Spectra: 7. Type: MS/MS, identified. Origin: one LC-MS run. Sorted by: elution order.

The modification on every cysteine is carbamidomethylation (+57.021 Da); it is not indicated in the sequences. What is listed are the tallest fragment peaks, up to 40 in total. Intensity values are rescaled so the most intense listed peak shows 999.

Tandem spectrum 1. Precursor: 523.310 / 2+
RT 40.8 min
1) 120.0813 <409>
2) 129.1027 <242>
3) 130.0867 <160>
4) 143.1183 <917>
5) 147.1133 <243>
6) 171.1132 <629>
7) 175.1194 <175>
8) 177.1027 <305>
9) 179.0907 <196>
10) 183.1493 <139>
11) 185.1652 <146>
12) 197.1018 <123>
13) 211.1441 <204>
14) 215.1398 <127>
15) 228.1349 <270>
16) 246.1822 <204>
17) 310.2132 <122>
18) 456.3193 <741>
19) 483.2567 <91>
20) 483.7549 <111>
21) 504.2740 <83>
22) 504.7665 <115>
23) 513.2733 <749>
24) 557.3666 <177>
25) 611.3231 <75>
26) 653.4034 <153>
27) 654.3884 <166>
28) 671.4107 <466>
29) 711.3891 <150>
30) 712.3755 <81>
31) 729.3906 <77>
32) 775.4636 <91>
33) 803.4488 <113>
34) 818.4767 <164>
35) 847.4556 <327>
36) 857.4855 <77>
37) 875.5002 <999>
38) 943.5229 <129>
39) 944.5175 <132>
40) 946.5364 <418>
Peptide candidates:
#1 VAGFNTPLVK | probable
Protein's organism: Homo sapiens
Order not fixed by the main ion series: P7-L8
Assigned peaks:
875.5002  y8
143.1183  a2
456.3193  y4
171.1132  b2
671.4107  y6
946.5364  y9
120.0813  Imm-F
228.1349  b3
147.1133  y1
129.1027  y1-H2O
211.1441  int(PL)
246.1822  y2
557.3666  y5
654.3884  y6-NH3
818.4767  y7
130.0867  y1-NH3
653.4034  y6-H2O
183.1493  int(PL-CO)
310.2132  int(PLV)
857.4855  y8-H2O

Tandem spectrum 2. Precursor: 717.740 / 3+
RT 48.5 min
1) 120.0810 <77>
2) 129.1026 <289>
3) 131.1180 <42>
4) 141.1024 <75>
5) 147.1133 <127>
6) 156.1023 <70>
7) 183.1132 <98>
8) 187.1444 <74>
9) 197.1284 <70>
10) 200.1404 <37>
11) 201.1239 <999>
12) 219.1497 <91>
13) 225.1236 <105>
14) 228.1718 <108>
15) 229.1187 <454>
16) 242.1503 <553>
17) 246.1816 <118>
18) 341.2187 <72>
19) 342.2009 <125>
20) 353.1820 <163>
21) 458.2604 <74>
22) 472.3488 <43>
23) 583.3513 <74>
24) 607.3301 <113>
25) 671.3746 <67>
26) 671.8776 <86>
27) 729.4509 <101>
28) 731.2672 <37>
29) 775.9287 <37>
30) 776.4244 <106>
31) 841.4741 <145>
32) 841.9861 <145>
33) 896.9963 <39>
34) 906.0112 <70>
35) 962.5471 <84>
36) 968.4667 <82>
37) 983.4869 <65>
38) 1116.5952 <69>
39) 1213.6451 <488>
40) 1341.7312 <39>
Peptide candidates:
#1 N(deam)ILQLQVKPSANDQELLVK | probable
#2 NILQ(deam)LQVKPSANDQELLVK | unlikely
Protein's organism: Homo sapiens
Order not fixed by the main ion series: N1-I2, Q6-V7, S10-D13, Q14-E15
Assigned peaks (top candidate):
201.1239  a2
242.1503  int(LQ)
1213.6451  y11
229.1187  b2
129.1026  y1-H2O
841.4741  y15²⁺
147.1133  y1
342.2009  b3
246.1816  y2
607.3301  y11²⁺
228.1718  y2-H2O
776.4244  y14-NH3²⁺
729.4509  y6
671.8776  y12²⁺ isotope
583.3513  b5
341.2187  int(LQV)
1116.5952  y10
671.3746  y12²⁺
472.3488  y4
896.9963  y16-NH3²⁺
1341.7312  y12
775.9287  y14-H2O²⁺

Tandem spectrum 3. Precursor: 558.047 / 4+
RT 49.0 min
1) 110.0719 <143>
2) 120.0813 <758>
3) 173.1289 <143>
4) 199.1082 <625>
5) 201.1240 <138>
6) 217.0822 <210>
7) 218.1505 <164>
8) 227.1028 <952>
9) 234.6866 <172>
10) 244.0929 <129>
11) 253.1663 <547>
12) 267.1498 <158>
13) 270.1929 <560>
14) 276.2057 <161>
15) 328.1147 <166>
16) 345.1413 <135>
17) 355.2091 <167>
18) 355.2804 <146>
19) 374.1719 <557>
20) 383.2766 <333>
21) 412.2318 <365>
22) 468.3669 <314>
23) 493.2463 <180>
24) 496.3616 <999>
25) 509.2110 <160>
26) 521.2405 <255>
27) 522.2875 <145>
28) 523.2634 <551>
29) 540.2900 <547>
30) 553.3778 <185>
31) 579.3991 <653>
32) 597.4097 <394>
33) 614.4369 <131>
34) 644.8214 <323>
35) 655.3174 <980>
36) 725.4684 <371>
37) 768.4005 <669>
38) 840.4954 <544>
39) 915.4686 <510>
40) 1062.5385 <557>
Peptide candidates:
#1 (ac)-VKILTQDTPEFFIDQGHAK | confident
Protein's organism: Homo sapiens
Order not fixed by the main ion series: V1-T8, P9-E10, A18-K19
Assigned peaks:
655.3174  y6
227.1028  int(PE)
120.0813  Imm-F
768.4005  y7
199.1082  int(TP)
374.1719  int(PEF)
1062.5385  y9
523.2634  y5-NH3
540.2900  y5
915.4686  y8
412.2318  y4
644.8214  y11²⁺
521.2405  int(PEFF)
217.0822  int(DT)
355.2091  y3
218.1505  y2
110.0719  Imm-H
201.1240  y2-NH3
345.1413  int(TQD)
244.0929  int(QD)

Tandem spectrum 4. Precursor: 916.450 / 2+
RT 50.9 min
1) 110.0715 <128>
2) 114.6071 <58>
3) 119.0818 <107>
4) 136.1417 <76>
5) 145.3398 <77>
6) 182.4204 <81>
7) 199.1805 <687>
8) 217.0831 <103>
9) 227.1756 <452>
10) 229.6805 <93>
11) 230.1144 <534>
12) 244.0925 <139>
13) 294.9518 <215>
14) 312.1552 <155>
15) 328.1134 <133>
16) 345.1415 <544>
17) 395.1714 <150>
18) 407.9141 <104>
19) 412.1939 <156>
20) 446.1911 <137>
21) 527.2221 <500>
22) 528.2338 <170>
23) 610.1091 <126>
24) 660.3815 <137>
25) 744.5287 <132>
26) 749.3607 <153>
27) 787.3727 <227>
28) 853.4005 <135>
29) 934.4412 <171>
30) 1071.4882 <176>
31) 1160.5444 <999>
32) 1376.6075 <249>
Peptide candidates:
#1 ILTQDTPEFFIDQGHA | probable
Protein's organism: Homo sapiens
Order not fixed by the main ion series: T3-Q4, D5-T6, P7-E8, F10-I11, Q13-A16
Assigned peaks:
1160.5444  y10
199.1805  a2
345.1415  int(TQD)
230.1144  int(TQ)
527.2221  y5
227.1756  b2
1376.6075  y12
787.3727  y7
934.4412  y8
412.1939  y4
395.1714  y4-NH3
244.0925  int(QD)
446.1911  int(TQDT)
110.0715  Imm-H
217.0831  int(DT)

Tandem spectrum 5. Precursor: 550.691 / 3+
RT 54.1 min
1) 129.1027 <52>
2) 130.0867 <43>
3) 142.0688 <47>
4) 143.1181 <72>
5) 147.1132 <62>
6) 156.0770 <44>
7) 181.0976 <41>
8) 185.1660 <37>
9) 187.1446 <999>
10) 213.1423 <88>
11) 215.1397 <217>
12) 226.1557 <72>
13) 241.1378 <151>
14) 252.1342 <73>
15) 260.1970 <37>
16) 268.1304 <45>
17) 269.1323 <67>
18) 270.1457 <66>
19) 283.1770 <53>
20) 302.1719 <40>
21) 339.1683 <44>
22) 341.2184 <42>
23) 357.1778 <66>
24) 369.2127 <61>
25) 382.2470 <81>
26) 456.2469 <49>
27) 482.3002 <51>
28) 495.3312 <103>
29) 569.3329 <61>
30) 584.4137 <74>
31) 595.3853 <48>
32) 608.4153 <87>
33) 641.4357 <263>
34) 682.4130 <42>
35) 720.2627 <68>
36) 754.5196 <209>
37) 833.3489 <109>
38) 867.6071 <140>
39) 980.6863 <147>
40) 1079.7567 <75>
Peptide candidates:
#1 TLSPTAVLILGPKVIK | confident
Protein's organism: Homo sapiens
Order not fixed by the main ion series: T1-L2, P4-A6, P12-V14
Assigned peaks:
187.1446  a2
641.4357  y6
215.1397  b2
754.5196  y7
980.6863  y9
867.6071  y8
382.2470  int(GPKV)
1079.7567  y10
584.4137  y5
252.1342  int(PTA-H2O)
226.1557  int(PK)
357.1778  int(SPTA)
270.1457  int(PTA)
147.1132  y1
369.2127  int(PTAV)
283.1770  int(GPK)
129.1027  y1-H2O
482.3002  int(PTAVL)
595.3853  int(PTAVLI)
130.0867  y1-NH3
302.1719  b3
260.1970  y2

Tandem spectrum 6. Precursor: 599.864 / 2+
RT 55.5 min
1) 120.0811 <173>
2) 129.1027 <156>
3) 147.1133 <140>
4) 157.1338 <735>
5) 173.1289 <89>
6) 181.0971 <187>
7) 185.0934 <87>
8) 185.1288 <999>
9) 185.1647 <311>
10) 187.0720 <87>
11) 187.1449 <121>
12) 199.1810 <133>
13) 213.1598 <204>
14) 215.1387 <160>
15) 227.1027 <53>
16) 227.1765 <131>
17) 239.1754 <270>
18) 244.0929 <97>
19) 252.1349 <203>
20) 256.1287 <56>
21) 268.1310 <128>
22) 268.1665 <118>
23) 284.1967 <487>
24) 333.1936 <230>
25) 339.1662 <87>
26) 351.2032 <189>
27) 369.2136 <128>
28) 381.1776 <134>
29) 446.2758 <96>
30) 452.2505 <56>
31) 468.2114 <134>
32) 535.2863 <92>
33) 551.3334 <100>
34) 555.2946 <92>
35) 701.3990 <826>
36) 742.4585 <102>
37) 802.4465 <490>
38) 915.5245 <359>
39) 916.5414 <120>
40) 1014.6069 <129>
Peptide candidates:
#1 ALVLTPASLWK | confident
Protein's organism: Homo sapiens
Order not fixed by the main ion series: A1-L2, P6-S8
Assigned peaks:
185.1288  b2
701.3990  y6
157.1338  a2
802.4465  y7
284.1967  b3
915.5245  y8
185.1647  int(LV-CO)
333.1936  y2
213.1598  int(LV)
351.2032  y6²⁺
215.1387  int(LT)
129.1027  y1-H2O
147.1133  y1
1014.6069  y9
369.2136  int(PASL)
187.1449  int(LT-CO)
446.2758  y3
555.2946  int(PASLW)
256.1287  int(PAS)

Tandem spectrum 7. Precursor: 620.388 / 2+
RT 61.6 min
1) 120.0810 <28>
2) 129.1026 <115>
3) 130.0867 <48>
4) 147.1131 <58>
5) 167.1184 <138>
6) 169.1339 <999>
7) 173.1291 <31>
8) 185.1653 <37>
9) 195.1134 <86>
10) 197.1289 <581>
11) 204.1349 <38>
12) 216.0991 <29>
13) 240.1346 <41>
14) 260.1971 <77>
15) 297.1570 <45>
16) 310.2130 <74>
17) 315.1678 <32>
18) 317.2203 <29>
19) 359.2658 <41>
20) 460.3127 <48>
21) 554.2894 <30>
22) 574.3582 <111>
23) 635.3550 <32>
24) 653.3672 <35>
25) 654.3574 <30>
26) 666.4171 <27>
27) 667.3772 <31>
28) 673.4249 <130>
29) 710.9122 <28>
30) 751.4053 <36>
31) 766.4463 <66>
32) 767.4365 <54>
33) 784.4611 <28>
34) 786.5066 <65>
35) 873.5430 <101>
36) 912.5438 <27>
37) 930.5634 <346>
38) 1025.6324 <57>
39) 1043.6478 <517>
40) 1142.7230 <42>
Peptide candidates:
#1 PVLGSLVNTVLK | confident
Protein's organism: Homo sapiens
Order not fixed by the main ion series: none
Assigned peaks:
169.1339  a2
197.1289  b2
1043.6478  y10
930.5634  y9
673.4249  y6
129.1026  y1-H2O
574.3582  y5
873.5430  y8
260.1971  y2
310.2130  b3
786.5066  y7
147.1131  y1
1025.6324  y10-H2O
460.3127  y4
130.0867  y1-NH3
297.1570  int(VNT-H2O)
1142.7230  y11
359.2658  y3
315.1678  int(VNT)
216.0991  int(NT)
666.4171  b7

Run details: Organism: Homo sapiens. Acquired with HCD fragmentation.